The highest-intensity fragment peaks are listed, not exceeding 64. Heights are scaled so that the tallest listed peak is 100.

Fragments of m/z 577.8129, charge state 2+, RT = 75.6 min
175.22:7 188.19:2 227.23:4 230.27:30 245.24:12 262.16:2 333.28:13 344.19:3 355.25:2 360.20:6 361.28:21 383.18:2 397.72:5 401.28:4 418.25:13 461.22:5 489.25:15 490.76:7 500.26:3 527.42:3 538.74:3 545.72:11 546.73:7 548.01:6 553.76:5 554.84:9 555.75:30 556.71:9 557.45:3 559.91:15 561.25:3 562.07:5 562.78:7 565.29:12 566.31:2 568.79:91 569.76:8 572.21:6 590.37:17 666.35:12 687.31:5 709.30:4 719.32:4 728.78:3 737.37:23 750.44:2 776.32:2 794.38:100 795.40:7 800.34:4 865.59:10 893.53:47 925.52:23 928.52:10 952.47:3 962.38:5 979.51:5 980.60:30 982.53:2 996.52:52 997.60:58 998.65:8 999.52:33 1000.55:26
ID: (tmt)-MGATFGVSR
How sure: secure
Monoisotopic mass: 1153.6117 Da
Mass error: -0.4 ppm
Backbone bonds with an ion: 5 of 8
Source protein: Transmembrane protein (PAPYR_1423, A0ABQ8UTR9)
Protein positions: 104-112
Residues the ladder does not order: G2-A3, F5-V7
Peak annotations:
175.22: y1 +R
262.16: y2 +S
565.29: y5 +FGV
666.35: y6 +T
794.38: y8 +GA
489.25: b3 +(tmt)-MGA
590.37: b4 +T
893.53: b7 +FGV
980.60: b8 +S
344.19: y3-17
333.28: a1
461.22: a3
952.47: a8
361.28: y3 or b1
418.25: b2 or y4
737.37: y7 or b5
568.79: prec-18(2+)
566.31: y5 M+1
795.40: y8 M+1

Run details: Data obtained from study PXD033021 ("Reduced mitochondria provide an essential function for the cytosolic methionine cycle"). Species sampled: Paratrimastix pyriformis. Recorded for this sample: material: cells; tmt channels: differential centrifugation subcellular fractions (LOPIT). Proteolytic enzyme: trypsin. Spectra from Orbitrap Fusion, fragmentation method CID. Fragment tolerance: 0.5 m/z.